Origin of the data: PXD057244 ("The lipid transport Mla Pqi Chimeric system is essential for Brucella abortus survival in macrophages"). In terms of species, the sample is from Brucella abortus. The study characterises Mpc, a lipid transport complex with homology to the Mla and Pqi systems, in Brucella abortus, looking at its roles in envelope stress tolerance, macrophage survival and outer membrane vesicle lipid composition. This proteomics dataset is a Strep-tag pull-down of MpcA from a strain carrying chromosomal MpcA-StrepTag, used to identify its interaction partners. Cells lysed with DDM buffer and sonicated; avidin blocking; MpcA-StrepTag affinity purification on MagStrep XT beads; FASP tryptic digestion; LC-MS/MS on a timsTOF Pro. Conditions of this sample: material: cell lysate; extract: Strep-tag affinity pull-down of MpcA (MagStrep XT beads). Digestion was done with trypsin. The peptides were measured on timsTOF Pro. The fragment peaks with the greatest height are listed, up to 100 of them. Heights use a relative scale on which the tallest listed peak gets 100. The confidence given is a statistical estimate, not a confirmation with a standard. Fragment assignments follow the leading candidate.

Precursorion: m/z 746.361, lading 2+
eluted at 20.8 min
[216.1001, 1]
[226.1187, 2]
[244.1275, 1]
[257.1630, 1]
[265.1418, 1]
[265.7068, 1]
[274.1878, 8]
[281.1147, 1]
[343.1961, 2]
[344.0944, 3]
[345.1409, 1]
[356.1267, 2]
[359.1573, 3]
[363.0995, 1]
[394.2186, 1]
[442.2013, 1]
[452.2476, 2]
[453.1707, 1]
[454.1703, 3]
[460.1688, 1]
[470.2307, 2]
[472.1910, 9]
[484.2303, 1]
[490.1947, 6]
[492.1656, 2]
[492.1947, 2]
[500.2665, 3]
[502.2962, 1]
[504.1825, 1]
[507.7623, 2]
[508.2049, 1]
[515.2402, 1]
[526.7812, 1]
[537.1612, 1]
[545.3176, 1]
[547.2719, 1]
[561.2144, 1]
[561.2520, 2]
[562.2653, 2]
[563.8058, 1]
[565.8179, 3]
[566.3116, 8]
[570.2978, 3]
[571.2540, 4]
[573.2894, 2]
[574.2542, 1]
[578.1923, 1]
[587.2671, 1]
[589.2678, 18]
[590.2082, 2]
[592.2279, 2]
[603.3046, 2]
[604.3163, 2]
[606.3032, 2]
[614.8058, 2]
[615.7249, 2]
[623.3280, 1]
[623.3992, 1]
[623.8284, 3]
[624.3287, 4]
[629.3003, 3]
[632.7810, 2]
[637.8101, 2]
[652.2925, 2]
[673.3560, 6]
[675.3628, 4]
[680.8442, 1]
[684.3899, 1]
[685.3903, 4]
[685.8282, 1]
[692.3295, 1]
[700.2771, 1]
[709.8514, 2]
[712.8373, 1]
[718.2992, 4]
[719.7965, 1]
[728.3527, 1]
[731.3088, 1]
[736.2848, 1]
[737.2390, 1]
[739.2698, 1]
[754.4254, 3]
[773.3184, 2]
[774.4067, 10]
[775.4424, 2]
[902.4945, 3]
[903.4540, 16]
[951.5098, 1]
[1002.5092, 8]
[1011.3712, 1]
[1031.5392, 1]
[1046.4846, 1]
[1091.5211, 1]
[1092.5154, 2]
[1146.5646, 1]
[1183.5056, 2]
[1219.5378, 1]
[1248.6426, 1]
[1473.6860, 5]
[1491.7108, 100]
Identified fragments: p+ at 1491.7108 | b5+ at 589.2678 | y8+ at 903.4540 | y7+ at 774.4067 | b4-H2O+ at 472.1910 | y2+ at 274.1878 | y9+ at 1002.5092 | y6+ at 673.3560 | b4+ at 490.1947 | b6+ at 718.2992 | b5-H2O+ at 571.2540 | y10++ at 565.8179 | b3-H2O+ at 344.0944 | int(DDK) at 359.1573 | int(DKV) at 343.1961 | y11-NH3++ at 614.8058 | y4+ at 502.2962 | y12++ at 680.8442 | y11++ at 623.3280 | y2-NH3+ at 257.1630
Rank 1: MDDKVETGNIDVR [99%]
Intensity explained: 60%; Backbone bonds with an ion: 9 of 12; Measured neutral mass: 1490.707 Da